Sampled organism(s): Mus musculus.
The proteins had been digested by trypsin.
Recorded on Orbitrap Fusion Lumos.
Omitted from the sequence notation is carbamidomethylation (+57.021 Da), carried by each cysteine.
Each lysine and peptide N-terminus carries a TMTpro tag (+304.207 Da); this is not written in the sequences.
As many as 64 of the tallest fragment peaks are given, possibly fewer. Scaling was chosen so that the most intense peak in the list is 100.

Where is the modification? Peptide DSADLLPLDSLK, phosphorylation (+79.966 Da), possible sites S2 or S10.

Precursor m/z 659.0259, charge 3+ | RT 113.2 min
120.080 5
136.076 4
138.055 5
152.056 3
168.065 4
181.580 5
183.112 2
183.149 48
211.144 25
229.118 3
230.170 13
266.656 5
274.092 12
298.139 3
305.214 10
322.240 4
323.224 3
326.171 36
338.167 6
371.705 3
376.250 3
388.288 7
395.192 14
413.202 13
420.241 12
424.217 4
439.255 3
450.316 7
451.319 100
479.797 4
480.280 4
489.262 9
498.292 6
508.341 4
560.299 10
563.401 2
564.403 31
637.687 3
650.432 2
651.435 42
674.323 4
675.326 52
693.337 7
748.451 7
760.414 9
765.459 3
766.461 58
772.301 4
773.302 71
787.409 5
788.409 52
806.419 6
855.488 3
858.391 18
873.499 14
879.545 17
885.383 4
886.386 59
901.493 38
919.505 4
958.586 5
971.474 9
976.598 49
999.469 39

The fragment evidence, y4 at 766.461, b4 at 773.302 and b5 at 886.386, agrees with S2 but not with S10. The site is S2, that is, DS(ph)ADLLPLDSLK.

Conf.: 99%
Peak identities: 451.319 -> y1, 564.403 -> y2, 651.435 -> y3, 766.461 -> y4, 879.545 -> y5, 976.598 -> y6, 420.241 -> b1, 773.302 -> b4, 886.386 -> b5, 999.469 -> b6, 748.451 -> y4-H2O, 958.586 -> y6-H2O, 479.797 -> y6-H2O^2, 489.262 -> b2-H3PO4, 560.299 -> b3-H3PO4, 675.326 -> b4-H3PO4, 788.409 -> b5-H3PO4, 901.493 -> b6-H3PO4, 858.391 -> a5, 971.474 -> a6, 183.149 -> LP-CO internal, 211.144 -> LP internal, 229.118 -> DL internal, 326.171 -> PLD internal, 413.202 -> PLDS internal, 439.255 -> DLLP internal, 305.214 -> whole tag